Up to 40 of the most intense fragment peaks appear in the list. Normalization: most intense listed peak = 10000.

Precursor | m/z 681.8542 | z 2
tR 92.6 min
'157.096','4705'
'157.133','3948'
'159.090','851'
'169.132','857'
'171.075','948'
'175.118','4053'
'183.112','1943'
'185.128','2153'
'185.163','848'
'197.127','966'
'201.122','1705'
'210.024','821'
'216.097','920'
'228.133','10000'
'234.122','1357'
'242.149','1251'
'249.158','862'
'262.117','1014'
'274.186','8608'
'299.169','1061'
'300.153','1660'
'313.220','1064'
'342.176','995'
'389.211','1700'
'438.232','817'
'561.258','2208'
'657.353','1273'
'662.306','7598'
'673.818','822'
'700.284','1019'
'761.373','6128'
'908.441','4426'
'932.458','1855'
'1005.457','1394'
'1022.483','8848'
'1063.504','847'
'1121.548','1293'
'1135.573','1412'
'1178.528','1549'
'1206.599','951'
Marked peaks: 157.096 = b2, 157.133 = internal-AI-CO, 175.118 = y1, 183.112 = internal-VT-H2O, 185.128 = internal-AI, 201.122 = internal-VT, 228.133 = b3, 234.122 = internal-NF-CO, 262.117 = internal-NF, 274.186 = y2, 299.169 = internal-AIN, 389.211 = y3, 438.232 = b5-NH3, 561.258 = y5, 662.306 = y6, 761.373 = y7, 908.441 = y8, 1005.457 = y9-NH3, 1022.483 = y9, 1135.573 = y10, 1206.599 = y11
Sequence: GVAINFVTGDDVR (secure)
Theoretical neutral mass: 1361.6939 Da
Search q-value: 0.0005
Precursor neutral mass: 1361.694 Da

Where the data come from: Protein digestion was performed with trypsin. Precursors were fragmented using HCD; instrument: Q Exactive.